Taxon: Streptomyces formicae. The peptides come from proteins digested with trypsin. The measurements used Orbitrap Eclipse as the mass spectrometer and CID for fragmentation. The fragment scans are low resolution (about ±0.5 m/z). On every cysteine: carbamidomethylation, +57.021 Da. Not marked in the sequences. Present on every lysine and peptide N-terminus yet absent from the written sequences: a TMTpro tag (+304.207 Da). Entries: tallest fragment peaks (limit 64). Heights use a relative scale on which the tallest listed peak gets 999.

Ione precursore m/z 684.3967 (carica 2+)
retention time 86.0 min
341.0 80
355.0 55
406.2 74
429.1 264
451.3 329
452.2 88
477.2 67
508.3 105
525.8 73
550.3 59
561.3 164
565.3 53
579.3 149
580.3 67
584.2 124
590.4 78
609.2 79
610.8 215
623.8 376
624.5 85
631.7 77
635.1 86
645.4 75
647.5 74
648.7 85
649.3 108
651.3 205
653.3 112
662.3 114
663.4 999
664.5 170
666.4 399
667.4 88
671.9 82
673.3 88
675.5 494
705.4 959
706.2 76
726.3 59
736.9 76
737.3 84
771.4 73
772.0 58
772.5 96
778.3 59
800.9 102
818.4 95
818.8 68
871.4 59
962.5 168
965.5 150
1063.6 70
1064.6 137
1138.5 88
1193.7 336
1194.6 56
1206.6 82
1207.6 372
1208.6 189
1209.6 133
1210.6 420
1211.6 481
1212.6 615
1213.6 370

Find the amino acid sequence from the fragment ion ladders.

Converting the precursor at m/z 684.3967 (2+) to neutral mass gives 1366.779 Da.

y series, read from the C-terminus, starting from water plus a proton (19.018):
y? 550.3: +531.3 = a gap that could be K(+304.21) + V
y? 663.4: +113.1 = L/I
y? 778.3: +114.9 = D
y? 962.5: +184.2 = a gap that could be A + L/I, or P + S
The last y ion falls 405.3 short of MH+, which corresponds to T with the terminal +304.21

Reading from the N-terminal end, the b series starts at a proton (1.007):
b1 406.2: +405.2 = T with the terminal +304.21
b2 477.2: +71.0 = A
b3 590.4: +113.2 = L/I
b4 705.4: +115.0 = D
b5 818.4: +113.0 = L/I
b6 965.5: +147.1 = F
b7 1064.6: +99.1 = V
b8 1193.7: +129.1 = E
What is left from the last b ion to MH+ less water: 156.1 = R

The peptide in the match is TALDLFVER, at 1366.778 Da by calculation. Note that the steps do not separate L from I.

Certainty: 0.99
Ion assignments:
663.4	y5
705.4	b4
675.5	precursor-H2O++
1193.7	b8
664.5	y5 isotope
962.5	y8
965.5	b6
1064.6	b7
818.4	b5
590.4	b3
645.4	y5-H2O
406.2	b1
477.2	b2
550.3	y4
778.3	y6
1194.6	b8 isotope